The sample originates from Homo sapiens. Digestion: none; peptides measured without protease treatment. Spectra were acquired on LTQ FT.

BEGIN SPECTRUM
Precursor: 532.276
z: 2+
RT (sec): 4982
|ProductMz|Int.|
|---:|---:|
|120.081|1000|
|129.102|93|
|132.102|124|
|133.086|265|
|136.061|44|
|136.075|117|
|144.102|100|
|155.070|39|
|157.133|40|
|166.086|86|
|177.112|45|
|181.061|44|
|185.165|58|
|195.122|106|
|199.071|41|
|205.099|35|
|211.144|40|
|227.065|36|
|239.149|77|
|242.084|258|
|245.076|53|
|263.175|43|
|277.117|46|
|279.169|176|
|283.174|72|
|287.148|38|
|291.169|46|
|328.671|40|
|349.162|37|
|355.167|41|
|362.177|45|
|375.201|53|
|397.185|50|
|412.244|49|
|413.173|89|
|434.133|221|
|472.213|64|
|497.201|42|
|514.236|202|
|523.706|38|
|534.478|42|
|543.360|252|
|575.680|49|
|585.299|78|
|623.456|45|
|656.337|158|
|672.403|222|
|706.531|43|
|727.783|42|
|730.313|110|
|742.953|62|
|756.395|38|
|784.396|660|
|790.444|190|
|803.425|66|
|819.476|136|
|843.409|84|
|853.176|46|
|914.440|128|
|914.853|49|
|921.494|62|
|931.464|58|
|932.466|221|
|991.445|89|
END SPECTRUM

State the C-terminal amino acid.
Leucine or isoleucine, symbol L/I.

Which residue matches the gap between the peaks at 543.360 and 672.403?
It works out to 129.043, which fits glutamate (E) (residue mass 129.043).

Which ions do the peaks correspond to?
y1 132.102, y5 543.360, y6 672.403, y7 819.476, b2 245.076, b2-18 227.065, b6-18 730.313, b8-18 914.440, immonium F 120.081

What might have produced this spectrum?
EDFEARIAL
Estimated confidence: very strong, 99%

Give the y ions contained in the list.
y1, y5, y6 and y7.

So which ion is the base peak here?
The ion immonium F gives the peak at m/z 120.081; it corresponds to the immonium ion of phenylalanine.

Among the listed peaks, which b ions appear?
b2.